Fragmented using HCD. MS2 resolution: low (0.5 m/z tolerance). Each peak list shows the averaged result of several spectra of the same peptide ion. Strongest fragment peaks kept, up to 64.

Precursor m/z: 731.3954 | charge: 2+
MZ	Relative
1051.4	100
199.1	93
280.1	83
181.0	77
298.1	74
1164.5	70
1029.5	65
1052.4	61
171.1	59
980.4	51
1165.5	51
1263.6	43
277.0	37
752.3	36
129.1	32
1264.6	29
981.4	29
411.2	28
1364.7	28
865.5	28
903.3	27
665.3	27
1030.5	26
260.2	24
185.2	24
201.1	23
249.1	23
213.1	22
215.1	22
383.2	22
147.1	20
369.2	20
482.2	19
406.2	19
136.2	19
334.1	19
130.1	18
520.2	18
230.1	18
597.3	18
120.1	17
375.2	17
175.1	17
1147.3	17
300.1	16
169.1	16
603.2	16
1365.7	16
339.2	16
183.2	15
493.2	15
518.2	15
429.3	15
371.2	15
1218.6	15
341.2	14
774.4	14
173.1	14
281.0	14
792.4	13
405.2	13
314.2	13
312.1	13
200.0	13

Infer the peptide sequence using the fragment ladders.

The 2+ precursor at m/z 731.3954 corresponds to a neutral mass of 1460.776 Da.

y-ion ladder, read starting at the C-terminus, from H2O plus a proton (19.018):
y1 147.1: +128.1 = K/Q
y2 260.2: +113.1 = L/I
y4 518.2: +258.0 = a gap consistent with E + E
y5 665.3: +147.1 = F
y6 752.3: +87.0 = S
y7 865.5: +113.2 = L/I
y8 980.4: +114.9 = D
y9 1051.4: +71.0 = A
y10 1164.5: +113.1 = L/I
y11 1263.6: +99.1 = V
y12 1364.7: +101.1 = T
Gap between the last y ion and the whole peptide (MH+): 97.1 = P

b fragments, read from the N-terminus, starting with one proton (1.007):
b2 199.1: +198.1 = a gap (could be P + T, or V + V, in either order)
b3 298.1: +99.0 = V
b4 411.2: +113.1 = L/I
b5 482.2: +71.0 = A
b6 597.3: +115.1 = D

Result: PTVLADLSF<258.0>L(K/Q), incomplete where a mass is shown. L = Leu or Ile.

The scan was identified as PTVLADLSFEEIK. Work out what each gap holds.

- EE: calculated 258.085, observed 258.0
The whole peptide comes to 1460.776 Da, against 1460.776 measured.

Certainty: firm, 99%
Fragment annotation: {"y1": 147.1, "y2": 260.2, "y4": 518.2, "y5": 665.3, "y6": 752.3, "y7": 865.5, "y8": 980.4, "y9": 1051.4, "y10": 1164.5, "y11": 1263.6, "y12": 1364.7, "b2": 199.1, "b3": 298.1, "b4": 411.2, "b5": 482.2, "b6": 597.3, "y1-H2O": 129.1, "y3-H2O": 371.2, "b2-H2O": 181.0, "b3-H2O": 280.1, "a2": 171.1, "a4": 383.2, "F immonium": 120.1, "y8 iso1": 981.4, "y9 iso1": 1052.4, "y10 iso1": 1165.5, "y11 iso1": 1264.6, "y12 iso1": 1365.7}